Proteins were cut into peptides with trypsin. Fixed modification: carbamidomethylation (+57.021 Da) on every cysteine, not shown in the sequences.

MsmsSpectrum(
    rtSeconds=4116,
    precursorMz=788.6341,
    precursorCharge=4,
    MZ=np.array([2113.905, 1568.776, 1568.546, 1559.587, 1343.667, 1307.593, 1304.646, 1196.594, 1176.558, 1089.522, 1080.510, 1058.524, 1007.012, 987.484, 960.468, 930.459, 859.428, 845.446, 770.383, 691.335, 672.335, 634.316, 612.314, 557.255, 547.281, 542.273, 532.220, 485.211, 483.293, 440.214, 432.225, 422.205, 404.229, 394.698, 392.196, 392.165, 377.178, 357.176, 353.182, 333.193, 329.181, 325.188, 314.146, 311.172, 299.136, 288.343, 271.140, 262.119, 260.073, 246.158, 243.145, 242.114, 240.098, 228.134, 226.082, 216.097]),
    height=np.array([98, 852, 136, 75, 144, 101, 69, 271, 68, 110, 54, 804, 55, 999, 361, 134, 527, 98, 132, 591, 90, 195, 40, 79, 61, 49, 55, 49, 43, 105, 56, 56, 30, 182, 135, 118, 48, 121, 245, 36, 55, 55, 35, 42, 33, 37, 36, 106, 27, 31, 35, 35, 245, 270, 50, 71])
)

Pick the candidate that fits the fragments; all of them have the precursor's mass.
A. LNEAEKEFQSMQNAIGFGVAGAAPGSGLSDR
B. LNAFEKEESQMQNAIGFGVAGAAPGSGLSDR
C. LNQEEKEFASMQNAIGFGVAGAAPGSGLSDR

LNEAEKEFQSMQNAIGFGVAGAAPGSGLSDR, choice A. Compare the matched b and y ions: 15 for A, 12 for B and 13 for C.

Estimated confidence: confident, 99%
Peak assignments: y11 at 987.484, y12 at 1058.524, y7 at 691.335, y9 at 859.428, y14-H2O at 1196.594, b2 at 228.134, y6 at 634.316, y8 2+ at 394.698, y15-H2O at 1343.667, y10 at 930.459, y8-H2O at 770.383, b3 at 357.176, b9 at 1089.522, int GFG at 262.119, b11 at 1307.593, y15-H2O 2+ at 672.335, b5 at 557.255, int QS at 216.097, b10 at 1176.558, y5 at 547.281, a3 at 329.181, y3 at 377.178, int AGAA at 271.140, int PGS at 242.114, int QNA at 314.146, int PGSG at 299.136